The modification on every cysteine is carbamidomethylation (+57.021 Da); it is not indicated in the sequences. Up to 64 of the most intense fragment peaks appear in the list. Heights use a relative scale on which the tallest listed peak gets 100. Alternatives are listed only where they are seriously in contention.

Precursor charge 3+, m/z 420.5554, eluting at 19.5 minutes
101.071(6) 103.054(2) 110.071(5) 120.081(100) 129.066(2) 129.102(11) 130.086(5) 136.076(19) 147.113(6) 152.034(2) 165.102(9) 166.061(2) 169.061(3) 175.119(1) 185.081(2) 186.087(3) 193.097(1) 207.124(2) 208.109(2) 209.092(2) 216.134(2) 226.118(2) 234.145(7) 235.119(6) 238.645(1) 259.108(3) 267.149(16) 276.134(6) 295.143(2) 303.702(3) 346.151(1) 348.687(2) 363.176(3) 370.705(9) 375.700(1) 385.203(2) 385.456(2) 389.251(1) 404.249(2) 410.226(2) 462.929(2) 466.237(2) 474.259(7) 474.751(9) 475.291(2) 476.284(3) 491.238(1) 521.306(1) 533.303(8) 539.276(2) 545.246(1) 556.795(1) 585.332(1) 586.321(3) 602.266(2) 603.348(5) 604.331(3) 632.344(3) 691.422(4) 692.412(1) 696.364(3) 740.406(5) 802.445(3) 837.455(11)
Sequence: FFQPHQAGLSK
Assignment confidence: 99%
Monoisotopic mass: 1258.6459 Da
Error: -1.2 ppm
Share of listed intensity explained: 70%
Bonds covered: 9 of 10
Protein: Ubiquitin-like modifier-activating enzyme 5 (UBA5, Q9GZZ9)
Peak annotations:
101.071 imm. Q
110.071 imm. H
120.081 imm. F
129.066 internal AG
129.102 y1-H2O
130.086 y1-NH3
147.113 y1
207.124 internal PH-CO
216.134 y2-H2O
226.118 internal QP
234.145 y2
235.119 internal PH
267.149 a2
276.134 internal FQ
295.143 b2
363.176 internal QPH
370.705 y7++
404.249 y4
410.226 y8-H2O++
474.259 y9-H2O++
474.751 y9-NH3++
475.291 y5
491.238 internal QPHQ
556.795 y10++
585.332 y6-H2O
586.321 y6-NH3
603.348 y6
740.406 y7
837.455 y8

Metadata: Source organism: Homo sapiens. MS2 fragmentation method: HCD.